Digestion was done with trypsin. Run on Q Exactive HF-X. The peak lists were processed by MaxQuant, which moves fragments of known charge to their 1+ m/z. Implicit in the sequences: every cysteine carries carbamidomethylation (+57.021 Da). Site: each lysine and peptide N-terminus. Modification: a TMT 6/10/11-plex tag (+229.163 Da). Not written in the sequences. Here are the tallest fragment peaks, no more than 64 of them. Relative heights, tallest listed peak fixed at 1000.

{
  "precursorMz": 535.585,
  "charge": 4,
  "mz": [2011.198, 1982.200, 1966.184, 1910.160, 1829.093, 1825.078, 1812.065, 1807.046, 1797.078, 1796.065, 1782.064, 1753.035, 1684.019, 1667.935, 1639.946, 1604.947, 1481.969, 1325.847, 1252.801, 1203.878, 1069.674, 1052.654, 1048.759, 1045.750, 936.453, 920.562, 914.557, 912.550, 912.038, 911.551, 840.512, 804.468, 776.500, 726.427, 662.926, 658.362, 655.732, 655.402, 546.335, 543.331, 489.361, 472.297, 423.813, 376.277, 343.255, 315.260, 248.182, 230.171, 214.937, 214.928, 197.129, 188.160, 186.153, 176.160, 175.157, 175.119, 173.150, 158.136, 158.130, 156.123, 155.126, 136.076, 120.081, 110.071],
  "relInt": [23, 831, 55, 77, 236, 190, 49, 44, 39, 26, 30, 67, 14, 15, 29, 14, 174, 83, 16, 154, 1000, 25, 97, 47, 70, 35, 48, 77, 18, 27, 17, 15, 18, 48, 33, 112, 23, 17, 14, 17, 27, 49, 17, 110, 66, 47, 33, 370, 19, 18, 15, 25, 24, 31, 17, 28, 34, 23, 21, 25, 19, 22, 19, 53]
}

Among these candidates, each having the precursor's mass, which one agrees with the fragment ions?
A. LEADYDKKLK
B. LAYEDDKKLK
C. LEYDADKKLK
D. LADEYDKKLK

Pick A, LEADYDKKLK. Match counts for b and y ions: 11 for A, 7 for B, 8 for C and 9 for D.

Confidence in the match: secure
Labelled peaks:
230.171: tag ion
1481.969: y6
1203.878: y4
658.362: b4
376.277: y1
936.453: b6
343.255: b1
472.297: b2
315.260: a1
1797.078: y9
489.361: y2
136.076: Imm-Y
423.813: y3^2
543.331: b3